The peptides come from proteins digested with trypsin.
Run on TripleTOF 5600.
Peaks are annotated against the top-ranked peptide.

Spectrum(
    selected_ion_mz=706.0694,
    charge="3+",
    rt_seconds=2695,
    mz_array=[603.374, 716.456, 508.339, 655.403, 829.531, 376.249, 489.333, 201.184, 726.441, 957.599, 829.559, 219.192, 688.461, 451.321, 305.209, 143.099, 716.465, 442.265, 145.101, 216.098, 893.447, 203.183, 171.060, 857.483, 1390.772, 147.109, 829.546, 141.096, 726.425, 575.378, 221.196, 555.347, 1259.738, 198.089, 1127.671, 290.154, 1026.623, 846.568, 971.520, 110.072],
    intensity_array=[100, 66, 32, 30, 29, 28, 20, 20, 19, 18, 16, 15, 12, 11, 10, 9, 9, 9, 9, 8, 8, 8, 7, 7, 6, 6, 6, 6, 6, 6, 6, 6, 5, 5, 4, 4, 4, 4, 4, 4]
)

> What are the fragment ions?
603.374 is b3, 508.339 is y2, 655.403 is y3, 376.249 is b1, 489.333 is b2, 726.441 is y4, 957.599 is b6, 688.461 is a4, 451.321 is y1, 716.465 is b4, 442.265 is internal ILQS, 216.098 is internal QS, 857.483 is y5, 1390.772 is b10, 829.546 is b5, 575.378 is a3, 1259.738 is b9, 198.089 is internal QS-H2O, 1127.671 is b8-H2O, 1026.623 is b7-H2O, 971.520 is y6

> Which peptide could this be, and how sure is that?
1. (itraq8)-ALNILQSTNMAFGK(itraq8) | 0.99

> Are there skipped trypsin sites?
Missed sites: 0.

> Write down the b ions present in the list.
b1, b2, b3, b4, b5, b6, b9 and b10.